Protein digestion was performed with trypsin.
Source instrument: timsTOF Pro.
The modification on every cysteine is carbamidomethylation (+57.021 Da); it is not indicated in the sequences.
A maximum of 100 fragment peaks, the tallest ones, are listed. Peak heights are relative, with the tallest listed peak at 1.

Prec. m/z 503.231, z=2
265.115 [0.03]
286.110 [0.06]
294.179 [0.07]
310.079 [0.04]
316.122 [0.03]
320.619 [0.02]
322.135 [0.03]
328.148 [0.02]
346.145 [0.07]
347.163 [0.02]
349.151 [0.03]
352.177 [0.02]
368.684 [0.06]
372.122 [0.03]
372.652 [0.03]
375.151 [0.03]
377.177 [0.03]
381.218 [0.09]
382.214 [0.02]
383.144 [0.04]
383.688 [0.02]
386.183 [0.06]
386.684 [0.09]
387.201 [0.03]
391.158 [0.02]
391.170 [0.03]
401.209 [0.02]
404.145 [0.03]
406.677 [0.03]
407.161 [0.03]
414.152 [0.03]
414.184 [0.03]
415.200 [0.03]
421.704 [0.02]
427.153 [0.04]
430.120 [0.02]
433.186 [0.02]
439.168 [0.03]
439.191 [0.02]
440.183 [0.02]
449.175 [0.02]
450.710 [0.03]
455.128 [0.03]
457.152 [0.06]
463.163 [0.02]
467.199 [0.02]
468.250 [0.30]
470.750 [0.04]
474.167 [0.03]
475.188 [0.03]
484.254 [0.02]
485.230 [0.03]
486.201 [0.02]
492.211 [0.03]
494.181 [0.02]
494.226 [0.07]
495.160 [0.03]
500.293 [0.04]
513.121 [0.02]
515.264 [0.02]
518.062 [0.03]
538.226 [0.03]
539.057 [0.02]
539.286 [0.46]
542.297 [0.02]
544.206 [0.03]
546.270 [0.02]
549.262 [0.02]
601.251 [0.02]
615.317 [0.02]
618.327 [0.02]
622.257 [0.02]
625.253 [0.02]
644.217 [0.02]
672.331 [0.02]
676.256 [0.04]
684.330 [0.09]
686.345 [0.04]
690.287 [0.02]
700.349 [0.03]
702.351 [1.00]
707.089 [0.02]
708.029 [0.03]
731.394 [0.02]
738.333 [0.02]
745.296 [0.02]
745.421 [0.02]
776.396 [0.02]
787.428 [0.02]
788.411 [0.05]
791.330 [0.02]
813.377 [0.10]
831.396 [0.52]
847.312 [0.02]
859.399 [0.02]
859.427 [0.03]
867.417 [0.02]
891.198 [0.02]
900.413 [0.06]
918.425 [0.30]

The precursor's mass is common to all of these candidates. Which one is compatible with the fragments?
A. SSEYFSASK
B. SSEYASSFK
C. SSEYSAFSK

Answer: B

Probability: 0.99
Fragment assignments: 294.18 [y2], 381.22 [y3], 468.25 [y4], 539.29 [y5], 702.35 [y6], 831.40 [y7], 918.43 [y8], 538.23 [b5], 625.25 [b6], 813.38 [y7-H2O], 900.41 [y8-H2O], 450.71 [y8-H2O^2+], 286.11 [b3-H2O], 449.18 [b4-H2O], 494.23 [precursor-H2O^2+]